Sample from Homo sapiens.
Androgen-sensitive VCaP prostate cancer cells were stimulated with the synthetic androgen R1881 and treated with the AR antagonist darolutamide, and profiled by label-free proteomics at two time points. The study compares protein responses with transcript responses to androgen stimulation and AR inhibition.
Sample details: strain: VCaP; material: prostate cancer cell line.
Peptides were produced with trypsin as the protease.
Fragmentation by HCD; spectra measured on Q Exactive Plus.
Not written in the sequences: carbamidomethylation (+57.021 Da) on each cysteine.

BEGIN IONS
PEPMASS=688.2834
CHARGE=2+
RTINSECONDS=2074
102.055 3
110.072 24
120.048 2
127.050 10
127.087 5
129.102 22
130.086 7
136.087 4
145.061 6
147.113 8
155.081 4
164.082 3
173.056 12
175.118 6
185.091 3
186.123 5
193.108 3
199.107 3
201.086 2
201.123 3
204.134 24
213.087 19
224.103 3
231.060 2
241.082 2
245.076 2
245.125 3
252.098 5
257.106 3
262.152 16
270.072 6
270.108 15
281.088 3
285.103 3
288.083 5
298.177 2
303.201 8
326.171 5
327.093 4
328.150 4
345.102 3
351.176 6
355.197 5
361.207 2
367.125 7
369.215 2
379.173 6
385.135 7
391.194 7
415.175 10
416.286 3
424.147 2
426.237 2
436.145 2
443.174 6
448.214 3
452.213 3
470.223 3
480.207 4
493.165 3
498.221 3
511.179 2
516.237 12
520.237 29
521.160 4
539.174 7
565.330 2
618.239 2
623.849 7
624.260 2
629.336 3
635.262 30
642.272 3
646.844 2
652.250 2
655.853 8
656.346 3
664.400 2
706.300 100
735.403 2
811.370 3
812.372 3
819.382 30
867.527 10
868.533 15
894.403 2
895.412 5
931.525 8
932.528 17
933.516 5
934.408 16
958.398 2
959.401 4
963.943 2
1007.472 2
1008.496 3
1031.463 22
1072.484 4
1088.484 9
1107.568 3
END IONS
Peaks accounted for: y1 = 175.118; y2 = 262.152; y3 = 391.194; y4 = 520.237; y5 = 635.262; y6 = 706.300; y7 = 819.382; y8 = 934.408; y9 = 1031.463; y9++ = 516.237; y10 = 1088.484; b2 = 173.056; b3 = 288.083; b4 = 345.102; y2-NH3 = 245.125; y5-NH3 = 618.239; b3-H2O = 270.072; b4-H2O = 327.093; b5-H2O = 424.147; b6-H2O = 539.174; b7-H2O = 652.250; a2 = 145.061; int. GP-CO = 127.087; int. GP = 155.081; int. PD-CO = 185.091; int. PD = 213.087; int. DD = 231.060; int. DE = 245.076; int. DGP = 270.108; int. PDI = 326.171; int. DDGP = 385.135; imm(E) = 102.055
Best candidate: GDDGPDIADEESR, probability 99%
PTMs: none
Mass error: -0.9 ppm
Matched intensity: 53%
Protein: Histone-lysine N-methyltransferase 2D (KMT2D, O14686)
Species: Homo sapiens
Residues the ladder does not order: G1-D2